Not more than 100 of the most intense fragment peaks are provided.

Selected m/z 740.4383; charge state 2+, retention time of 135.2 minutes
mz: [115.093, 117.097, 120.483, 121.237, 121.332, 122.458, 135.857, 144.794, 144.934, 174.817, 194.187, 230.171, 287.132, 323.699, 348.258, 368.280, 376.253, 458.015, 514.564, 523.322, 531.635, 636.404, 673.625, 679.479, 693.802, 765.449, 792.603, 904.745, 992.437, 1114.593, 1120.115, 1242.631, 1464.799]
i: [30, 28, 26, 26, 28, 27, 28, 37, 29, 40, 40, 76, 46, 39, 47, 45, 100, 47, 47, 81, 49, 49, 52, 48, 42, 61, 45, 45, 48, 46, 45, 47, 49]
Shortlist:
#1 [TMTpro]-AFLEK[TMTpro]TY	90%
Mods: a TMTpro tag on the N-terminus and a TMTpro tag on K5
Molecular formula: C58[13C]14H112N10[15N]4O18
Calculated mass: 1478.8630 Da
Precursor error: -0.7 ppm
Intensity explained: 23%
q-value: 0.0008
Neutral mass: 1478.862 Da
Residues whose order the peaks leave open: K5-Y7
What each peak is: 376.253 is b1; 523.322 is b2; 765.449 is b4; 636.404 is b3; 348.258 is a1

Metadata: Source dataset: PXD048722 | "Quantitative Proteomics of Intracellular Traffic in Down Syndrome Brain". Derived from Mus musculus. The peptides result from digestion with trypsin. Run on Orbitrap Fusion.